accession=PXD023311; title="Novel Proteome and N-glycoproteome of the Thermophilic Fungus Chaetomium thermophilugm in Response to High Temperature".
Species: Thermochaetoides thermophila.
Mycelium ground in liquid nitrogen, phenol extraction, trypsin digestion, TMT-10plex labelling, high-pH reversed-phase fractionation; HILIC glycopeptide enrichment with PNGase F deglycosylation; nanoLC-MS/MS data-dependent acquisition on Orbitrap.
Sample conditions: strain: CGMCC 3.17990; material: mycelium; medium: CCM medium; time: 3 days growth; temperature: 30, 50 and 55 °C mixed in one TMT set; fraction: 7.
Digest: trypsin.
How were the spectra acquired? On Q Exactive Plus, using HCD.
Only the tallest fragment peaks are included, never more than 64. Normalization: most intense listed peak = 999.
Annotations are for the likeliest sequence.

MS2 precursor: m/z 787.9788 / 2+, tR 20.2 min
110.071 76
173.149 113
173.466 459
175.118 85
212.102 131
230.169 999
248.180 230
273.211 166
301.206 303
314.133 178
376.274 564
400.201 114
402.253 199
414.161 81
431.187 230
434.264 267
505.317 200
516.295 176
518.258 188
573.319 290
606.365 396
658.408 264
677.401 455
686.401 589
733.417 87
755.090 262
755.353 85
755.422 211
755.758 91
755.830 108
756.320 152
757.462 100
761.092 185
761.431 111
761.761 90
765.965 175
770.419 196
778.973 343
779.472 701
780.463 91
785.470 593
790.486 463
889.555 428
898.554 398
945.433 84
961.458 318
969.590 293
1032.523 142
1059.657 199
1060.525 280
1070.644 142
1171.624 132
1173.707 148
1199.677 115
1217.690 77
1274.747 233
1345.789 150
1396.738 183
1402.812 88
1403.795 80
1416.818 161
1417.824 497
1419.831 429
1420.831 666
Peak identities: 230.169 (tag ion) | 273.211 (a1+) | 301.206 (b1+) | 376.274 (y1+) | 402.253 (b2+) | 505.317 (y2+) | 516.295 (b3+) | 573.319 (b4+) | 606.365 (y3+) | 658.408 (a5+) | 677.401 (y4+) | 686.401 (b5+) | 778.973 (p-H2O++) | 785.470 (b6+) | 790.486 (y5+) | 889.555 (y6+) | 898.554 (b7+) | 969.590 (b8+) | 1059.657 (y8+) | 1070.644 (b9+) | 1173.707 (y9+) | 1199.677 (b10+) | 1274.747 (y10+)
Likeliest peptide: [TMT6plex]-ATNGIVLATEK[TMT6plex], secure
Mods: a TMT 6/10/11-plex tag on the N-terminus and a TMT 6/10/11-plex tag on K11
Formula: C64[13C]8H125N15[15N]2O21
Theoretical neutral mass: 1573.9445 Da
Share of listed intensity explained: 50%
Backbone bonds with an ion: 10 of 10
Protein's organism: Chaetomium thermophilum